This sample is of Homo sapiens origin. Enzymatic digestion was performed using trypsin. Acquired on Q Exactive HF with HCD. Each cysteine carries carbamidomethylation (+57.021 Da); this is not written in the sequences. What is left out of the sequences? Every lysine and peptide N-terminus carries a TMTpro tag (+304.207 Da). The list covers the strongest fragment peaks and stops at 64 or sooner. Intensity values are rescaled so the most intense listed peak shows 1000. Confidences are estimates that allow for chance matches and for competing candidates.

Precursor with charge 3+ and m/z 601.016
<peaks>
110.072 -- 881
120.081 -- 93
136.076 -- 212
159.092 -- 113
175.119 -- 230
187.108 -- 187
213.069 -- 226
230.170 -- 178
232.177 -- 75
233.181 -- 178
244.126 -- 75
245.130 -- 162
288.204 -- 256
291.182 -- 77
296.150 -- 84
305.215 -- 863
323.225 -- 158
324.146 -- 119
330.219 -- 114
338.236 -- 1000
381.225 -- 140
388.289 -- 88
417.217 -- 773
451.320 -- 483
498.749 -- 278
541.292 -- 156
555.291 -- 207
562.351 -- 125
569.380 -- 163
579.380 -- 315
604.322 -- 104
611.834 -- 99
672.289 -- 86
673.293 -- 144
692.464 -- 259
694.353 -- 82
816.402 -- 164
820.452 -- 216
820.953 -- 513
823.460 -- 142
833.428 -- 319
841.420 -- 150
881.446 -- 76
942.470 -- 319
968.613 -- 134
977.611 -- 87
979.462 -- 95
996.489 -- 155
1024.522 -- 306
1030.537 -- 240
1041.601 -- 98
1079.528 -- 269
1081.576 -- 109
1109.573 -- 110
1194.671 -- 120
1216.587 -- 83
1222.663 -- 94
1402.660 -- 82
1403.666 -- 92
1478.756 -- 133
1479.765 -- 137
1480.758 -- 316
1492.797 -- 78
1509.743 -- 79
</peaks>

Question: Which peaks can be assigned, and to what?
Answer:
136.076	immonium Y
305.215	cleaved tag
417.217	b4(2+)
451.320	y1
498.749	b5(2+)
555.291	b6(2+)
562.351	y2-NH3
579.380	y2
604.322	b2-NH3
611.834	b7(2+)
692.464	y3
816.402	b4-NH3
833.428	b4
968.613	y5
979.462	b5-NH3
996.489	b5
1081.576	a6
1109.573	b6
1194.671	a7
1222.663	b7

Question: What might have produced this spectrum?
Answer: RCPDYIIQK
Estimated confidence: 99%
Lower-ranked matches: none